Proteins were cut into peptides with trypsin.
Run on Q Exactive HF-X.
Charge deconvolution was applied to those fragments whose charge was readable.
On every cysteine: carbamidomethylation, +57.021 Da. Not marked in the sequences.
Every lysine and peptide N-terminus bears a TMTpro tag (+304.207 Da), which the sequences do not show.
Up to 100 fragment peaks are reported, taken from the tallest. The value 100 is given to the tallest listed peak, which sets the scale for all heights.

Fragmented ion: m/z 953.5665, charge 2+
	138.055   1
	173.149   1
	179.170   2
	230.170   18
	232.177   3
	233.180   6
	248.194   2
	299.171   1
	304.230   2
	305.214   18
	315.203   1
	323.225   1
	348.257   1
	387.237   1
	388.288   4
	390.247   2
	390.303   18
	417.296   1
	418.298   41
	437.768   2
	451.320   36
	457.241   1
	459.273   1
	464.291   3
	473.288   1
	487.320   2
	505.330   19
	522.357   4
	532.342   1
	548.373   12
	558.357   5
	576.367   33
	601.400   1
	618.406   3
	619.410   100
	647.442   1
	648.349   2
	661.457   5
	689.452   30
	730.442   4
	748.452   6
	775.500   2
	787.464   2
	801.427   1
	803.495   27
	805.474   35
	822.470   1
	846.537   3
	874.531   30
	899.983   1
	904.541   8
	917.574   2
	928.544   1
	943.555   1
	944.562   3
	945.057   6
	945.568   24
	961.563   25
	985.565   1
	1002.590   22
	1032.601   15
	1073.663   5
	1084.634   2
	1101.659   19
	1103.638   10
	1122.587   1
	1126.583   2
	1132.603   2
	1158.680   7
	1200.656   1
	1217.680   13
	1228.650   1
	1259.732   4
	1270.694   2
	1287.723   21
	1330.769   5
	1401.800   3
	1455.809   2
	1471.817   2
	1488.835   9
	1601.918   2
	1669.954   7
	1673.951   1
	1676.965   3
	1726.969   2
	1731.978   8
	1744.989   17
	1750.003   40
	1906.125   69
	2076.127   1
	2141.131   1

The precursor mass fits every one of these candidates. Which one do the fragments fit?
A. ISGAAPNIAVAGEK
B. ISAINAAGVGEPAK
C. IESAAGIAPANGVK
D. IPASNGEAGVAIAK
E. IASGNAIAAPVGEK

B, that is, ISAINAAGVGEPAK.

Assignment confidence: 99%
Fragment matches: internal AIN (299.171); cleaved tag (305.214); a1 (390.303); b1 (418.298); y1 (451.320); b2-H2O (487.320); b2 (505.330); y2 (522.357); a3 (548.373); b3-H2O (558.357); b3 (576.367); y3-H2O (601.400); y3 (619.410); a4 (661.457); b4 (689.452); y4-H2O (730.442); y4 (748.452); a5 (775.500); y5-H2O (787.464); b5 (803.495); y5 (805.474); a6 (846.537); b6 (874.531); y6 (904.541); a7 (917.574); b7-NH3 (928.544); y7-H2O (943.555); precursor-H2O++ (944.562); precursor-NH3++ (945.057); b7 (945.568); y7 (961.563); b8-NH3 (985.565); b8 (1002.590); y8 (1032.601); a9 (1073.663); b9-NH3 (1084.634); b9 (1101.659); y9 (1103.638); b10 (1158.680); y10-NH3 (1200.656); y10 (1217.680); a11 (1259.732); b11-NH3 (1270.694); b11 (1287.723); y11 (1330.769); y12 (1401.800); b13 (1455.809); y13-NH3 (1471.817); y13 (1488.835); precursor (1906.125)